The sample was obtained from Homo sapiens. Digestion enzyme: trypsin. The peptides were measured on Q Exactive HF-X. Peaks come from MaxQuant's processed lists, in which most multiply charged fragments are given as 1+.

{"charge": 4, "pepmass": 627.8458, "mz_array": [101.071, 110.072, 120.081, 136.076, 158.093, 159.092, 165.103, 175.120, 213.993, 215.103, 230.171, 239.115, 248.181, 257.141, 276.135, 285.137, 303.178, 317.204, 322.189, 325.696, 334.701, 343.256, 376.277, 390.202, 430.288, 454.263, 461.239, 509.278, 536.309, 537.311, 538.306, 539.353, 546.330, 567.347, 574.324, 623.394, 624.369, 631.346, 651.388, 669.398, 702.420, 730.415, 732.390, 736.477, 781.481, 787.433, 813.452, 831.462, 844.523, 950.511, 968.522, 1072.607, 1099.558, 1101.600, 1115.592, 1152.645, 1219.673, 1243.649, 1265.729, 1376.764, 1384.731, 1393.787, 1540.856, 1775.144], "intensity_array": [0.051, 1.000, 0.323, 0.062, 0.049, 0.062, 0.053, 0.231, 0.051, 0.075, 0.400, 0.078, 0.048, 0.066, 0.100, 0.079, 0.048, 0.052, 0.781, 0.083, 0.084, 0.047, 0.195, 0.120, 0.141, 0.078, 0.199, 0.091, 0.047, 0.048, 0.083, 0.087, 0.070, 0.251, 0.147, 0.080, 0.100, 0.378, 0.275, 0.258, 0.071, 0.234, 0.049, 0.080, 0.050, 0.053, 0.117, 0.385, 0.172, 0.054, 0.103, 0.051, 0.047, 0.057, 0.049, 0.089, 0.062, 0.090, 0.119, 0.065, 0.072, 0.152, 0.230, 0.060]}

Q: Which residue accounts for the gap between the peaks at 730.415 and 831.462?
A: Gap: 101.047 | Match: threonine (T) | Residue mass: 101.048

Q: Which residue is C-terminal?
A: R, that is, arginine.

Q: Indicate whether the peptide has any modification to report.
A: Yes. Modification list: a TMT 6/10/11-plex tag on the N-terminus, carbamidomethylation on C1 and a TMT 6/10/11-plex tag on K14.

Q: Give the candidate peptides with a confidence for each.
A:
#1 (tmt)-C(cam)AIGVTHFQLVQMK(tmt)DFR	99%

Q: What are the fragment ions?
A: imm Q 101.071, imm H 110.072, imm F 120.081, y1-NH3 158.093, y1 175.120, whole tag 230.171, internal-TH 239.115, internal-HF-CO 257.141, internal-FQ 276.135, internal-HF 285.137, y2 322.189, b1 390.202, b2 461.239, a3 546.330, b3 574.324, y8-H2O²⁺ 624.369, b4 631.346, a5 702.420, b5 730.415, internal-QMK(tmt)D 732.390, b6-H2O 813.452, b6 831.462, b7-H2O 950.511, b7 968.522, b8 1115.592, y7 1152.645, b9 1243.649, y8 1265.729, y9-NH3 1376.764, y9 1393.787, y10 1540.856

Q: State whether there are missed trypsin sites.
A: 1, after K14.